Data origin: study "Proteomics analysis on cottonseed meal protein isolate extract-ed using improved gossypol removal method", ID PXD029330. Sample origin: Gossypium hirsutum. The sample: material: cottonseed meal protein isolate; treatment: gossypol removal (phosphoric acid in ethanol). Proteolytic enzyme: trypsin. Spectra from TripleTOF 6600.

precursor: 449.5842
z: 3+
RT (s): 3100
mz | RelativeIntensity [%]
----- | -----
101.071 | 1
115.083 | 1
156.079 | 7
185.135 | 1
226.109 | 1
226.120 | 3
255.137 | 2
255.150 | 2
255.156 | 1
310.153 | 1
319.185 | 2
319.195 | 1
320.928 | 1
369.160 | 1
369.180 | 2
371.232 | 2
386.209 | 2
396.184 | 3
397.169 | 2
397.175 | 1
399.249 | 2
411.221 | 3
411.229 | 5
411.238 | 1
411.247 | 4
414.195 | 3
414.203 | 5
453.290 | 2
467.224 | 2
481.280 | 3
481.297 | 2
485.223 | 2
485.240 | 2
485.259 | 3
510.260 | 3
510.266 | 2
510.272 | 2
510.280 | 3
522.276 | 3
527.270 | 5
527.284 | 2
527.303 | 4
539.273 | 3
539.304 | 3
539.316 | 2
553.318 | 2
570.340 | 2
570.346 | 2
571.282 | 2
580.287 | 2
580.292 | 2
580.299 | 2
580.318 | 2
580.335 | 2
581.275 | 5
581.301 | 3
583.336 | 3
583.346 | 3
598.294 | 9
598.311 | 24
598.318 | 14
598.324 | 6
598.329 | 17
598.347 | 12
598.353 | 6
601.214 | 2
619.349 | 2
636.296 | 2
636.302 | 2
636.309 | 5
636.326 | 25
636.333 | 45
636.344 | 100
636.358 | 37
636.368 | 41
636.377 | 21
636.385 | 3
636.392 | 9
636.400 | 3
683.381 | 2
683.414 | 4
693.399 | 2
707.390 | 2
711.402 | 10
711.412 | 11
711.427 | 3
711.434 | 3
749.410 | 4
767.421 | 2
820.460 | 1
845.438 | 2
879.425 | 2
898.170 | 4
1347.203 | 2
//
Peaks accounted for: {"636.34": "y6", "598.32": "b6", "711.40": "b7", "156.08": "y1", "683.41": "a7", "581.30": "b6-NH3", "539.30": "y5", "522.28": "y5-NH3", "510.26": "b5-NH3", "481.28": "internal PQGVV", "414.20": "b4", "396.18": "b4-H2O", "693.40": "b7-H2O", "255.15": "y2", "580.32": "b6-H2O", "527.28": "b5", "397.17": "b4-NH3", "411.24": "y4", "101.07": "a1", "820.46": "y8"}
Likeliest peptide: QGDIIALPQGVVH (0.99)
Modified residues: none
Calculated monoisotopic mass: 1345.7354 Da
Mass error: -3.4 ppm
Bonds covered: 8 of 12
Observed mass: 1345.731 Da
Order not shown by the fragments: Q1-I4, G10-V11